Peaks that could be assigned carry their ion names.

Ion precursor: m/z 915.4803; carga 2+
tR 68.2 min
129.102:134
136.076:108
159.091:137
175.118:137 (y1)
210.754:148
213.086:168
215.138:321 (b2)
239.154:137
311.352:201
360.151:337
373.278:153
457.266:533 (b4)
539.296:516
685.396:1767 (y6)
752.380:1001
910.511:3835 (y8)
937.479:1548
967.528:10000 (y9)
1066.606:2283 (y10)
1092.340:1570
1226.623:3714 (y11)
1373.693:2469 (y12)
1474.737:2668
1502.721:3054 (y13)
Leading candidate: TLLEFC[+57.0215]VGPQPVSNLR (confident)
Mods: carbamidomethylation on C6 | Molecular formula: C81H132N22O24S | Matched intensity: 76% | Bond coverage: 9 of 15 | Protein match: GMP phosphodiesterase delta subunit domain-containing protein (CHLRE_07g356400v5, A8JFW5) | Protein positions: 89-104 | Organism: Chlamydomonas reinhardtii | Order not shown by the fragments: T1-L2, P9-Q10, P11-L15

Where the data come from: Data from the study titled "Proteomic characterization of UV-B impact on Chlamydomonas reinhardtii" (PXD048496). Species of origin: Chlamydomonas reinhardtii. Recorded for this sample: material: cells, membrane-enriched pellet; treatment: control (UV-B blocked); time: 16 h; medium: High Salt Medium. The proteins were cleaved with trypsin. Mass spectrometer used: Q Exactive HF.